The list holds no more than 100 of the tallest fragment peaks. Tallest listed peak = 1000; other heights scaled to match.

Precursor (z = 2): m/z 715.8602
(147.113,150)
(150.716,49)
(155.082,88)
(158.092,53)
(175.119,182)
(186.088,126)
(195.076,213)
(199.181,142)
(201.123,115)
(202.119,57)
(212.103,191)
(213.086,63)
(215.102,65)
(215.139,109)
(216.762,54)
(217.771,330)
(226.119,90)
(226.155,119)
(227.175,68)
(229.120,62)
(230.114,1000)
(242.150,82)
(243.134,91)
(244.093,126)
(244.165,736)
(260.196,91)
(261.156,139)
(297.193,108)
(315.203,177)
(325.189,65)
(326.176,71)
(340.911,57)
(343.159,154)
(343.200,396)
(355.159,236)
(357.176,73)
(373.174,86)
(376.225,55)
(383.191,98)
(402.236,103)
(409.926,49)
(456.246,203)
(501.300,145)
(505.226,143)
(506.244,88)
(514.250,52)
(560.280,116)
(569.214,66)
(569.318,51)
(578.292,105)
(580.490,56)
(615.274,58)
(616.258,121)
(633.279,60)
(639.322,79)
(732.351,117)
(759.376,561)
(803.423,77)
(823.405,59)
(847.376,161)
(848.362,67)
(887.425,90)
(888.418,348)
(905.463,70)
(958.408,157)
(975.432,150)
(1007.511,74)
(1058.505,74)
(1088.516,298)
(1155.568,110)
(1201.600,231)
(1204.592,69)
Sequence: TQLLQDVQDENK
Probability: 99%
Mods: none; Elemental formula: C59H99N17O24; Monoisotopic mass: 1429.7049 Da; Explained intensity: 42%; Cleavages seen: 9 of 11; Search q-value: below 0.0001; Source protein: Kinectin (KTN1, Q86UP2); Location: 960-971; Residues whose order the peaks leave open: T1-Q2, D9-E10
Ion assignments: 147.113 y1; 261.156 y2; 505.226 y4; 633.279 y5; 732.351 y6; 847.376 y7; 975.432 y8; 1088.516 y9; 1201.600 y10; 230.114 b2; 343.200 b3; 373.174 y3-NH3; 615.274 y5-H2O; 616.258 y5-NH3; 958.408 y8-NH3; 212.103 b2-H2O; 213.086 b2-NH3; 325.189 b3-H2O; 326.176 b3-NH3; 202.119 a2; 315.203 a3; 343.159 internal QDV; 357.176 internal LQD; 456.246 internal LQDV

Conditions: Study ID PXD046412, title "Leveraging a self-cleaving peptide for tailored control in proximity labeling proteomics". The biological material was derived from Homo sapiens. Experimental condition: material: cells; extract: streptavidin pull-down of biotinylated proteins. The proteins underwent trypsin digestion. The instrument was Q Exactive HF. Where isotope peaks gave a fragment's charge, it was converted to its singly charged m/z.